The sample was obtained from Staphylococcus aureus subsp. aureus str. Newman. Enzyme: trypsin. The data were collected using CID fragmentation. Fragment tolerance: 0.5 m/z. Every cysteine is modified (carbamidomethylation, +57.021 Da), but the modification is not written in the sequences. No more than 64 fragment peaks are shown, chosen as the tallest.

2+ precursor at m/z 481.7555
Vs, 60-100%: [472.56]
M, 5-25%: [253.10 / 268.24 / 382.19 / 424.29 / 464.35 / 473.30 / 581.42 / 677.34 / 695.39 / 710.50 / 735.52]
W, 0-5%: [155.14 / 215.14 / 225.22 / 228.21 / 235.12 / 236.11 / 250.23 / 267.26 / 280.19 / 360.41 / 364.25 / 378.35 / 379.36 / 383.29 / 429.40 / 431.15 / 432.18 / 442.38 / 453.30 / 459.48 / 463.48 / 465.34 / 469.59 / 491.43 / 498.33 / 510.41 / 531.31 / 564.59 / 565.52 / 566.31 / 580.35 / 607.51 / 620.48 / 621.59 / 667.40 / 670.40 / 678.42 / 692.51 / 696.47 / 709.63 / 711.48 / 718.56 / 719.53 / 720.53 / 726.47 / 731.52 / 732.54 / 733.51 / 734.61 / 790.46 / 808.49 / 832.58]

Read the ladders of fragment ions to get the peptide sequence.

Precursor m/z = 481.7555, charge = 2+, neutral mass = 961.496 Da.

y ladder, starting at 19.018 for water plus a proton, read from the C-terminus:
y(n) 155.14: +136.12 = a stretch that the mass alone does not identify
y(n) 268.24: +113.10 = L/I
y(n) 510.41: +242.17 = perhaps E + L/I, or K/Q + N (order unknown)
y(n) 581.42: +71.01 = A
y(n) 710.50: +129.08 = E
The whole peptide (MH+) lies 252.00 above the last y ion, matching perhaps D + H (order unknown)

b ladder, read from the N-terminal end, beginning with a proton (1.007):
b2 253.10: +252.09 = perhaps D + H (order unknown)
b3 382.19: +129.09 = E
b4 453.30: +71.11 = A
b5 566.31: +113.01 = L/I
b6 695.39: +129.08 = E
b7 808.49: +113.10 = L/I
Whole peptide (MH+, less water) minus the last b ion: 136.00 = a stretch that the mass alone does not identify

Combined: (252.09 Da)EALEL(136.12 Da). These steps give only the mass of each gap. Read L as L or I.

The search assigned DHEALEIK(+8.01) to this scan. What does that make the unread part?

DH accounts for the 252.09 gap (calc. 252.086).
K(+8.01) accounts for the 136.12 gap (calc. 136.109).
Total: 961.496 Da calculated, 961.496 Da from the precursor.

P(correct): 0.99
Assigned peaks: [(155.14, "y1"), (236.11, "b2-NH3"), (253.10, "b2"), (268.24, "y2"), (364.25, "b3-H2O"), (382.19, "b3"), (424.29, "y7²⁺"), (453.30, "b4"), (472.56, "precursor-H2O²⁺"), (510.41, "y4"), (566.31, "b5"), (581.42, "y5"), (677.34, "b6-H2O"), (678.42, "b6-H2O isotope"), (695.39, "b6"), (696.47, "b6 isotope"), (710.50, "y6"), (711.48, "y6 isotope"), (808.49, "b7")]